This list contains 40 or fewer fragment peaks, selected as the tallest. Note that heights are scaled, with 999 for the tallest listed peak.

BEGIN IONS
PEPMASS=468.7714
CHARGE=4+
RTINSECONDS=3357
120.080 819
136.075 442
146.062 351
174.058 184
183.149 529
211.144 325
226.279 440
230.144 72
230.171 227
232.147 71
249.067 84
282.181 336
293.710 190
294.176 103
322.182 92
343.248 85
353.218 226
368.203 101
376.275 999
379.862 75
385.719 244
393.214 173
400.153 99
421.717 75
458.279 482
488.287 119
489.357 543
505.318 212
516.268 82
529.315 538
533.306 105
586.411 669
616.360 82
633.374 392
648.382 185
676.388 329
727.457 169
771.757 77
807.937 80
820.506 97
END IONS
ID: [TMT6plex]-LDAFIEALHQEK[TMT6plex]
Estimated probability: 0.99
Formula: C80[13C]8H140N18[15N]2O24 | Calculated monoisotopic mass: 1871.0558 Da | Intensity explained: 42% | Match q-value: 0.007 | Taxon: Homo sapiens | Order not shown by the fragments: I5-L8
Fragment assignments:
| m/z | ion |
|---|---|
| 376.275 | y1 |
| 120.080 | immonium F |
| 529.315 | b3 |
| 458.279 | b2 |
| 633.374 | y3 |
| 676.388 | b4 |
| 385.719 | y4^2 |
| 230.171 | cleaved tag |
| 505.318 | y2 |
| 488.287 | y2-17 |
| 343.248 | b1 |

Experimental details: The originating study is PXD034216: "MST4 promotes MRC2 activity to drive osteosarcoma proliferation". Species: Homo sapiens. Experimental condition: strain: SaOS-2; material: osteosarcoma cells; tmt mix: MST4 overexpression and empty vector control, three replicates each. Proteins were cut into peptides with trypsin. Acquisition: HCD on Orbitrap Fusion.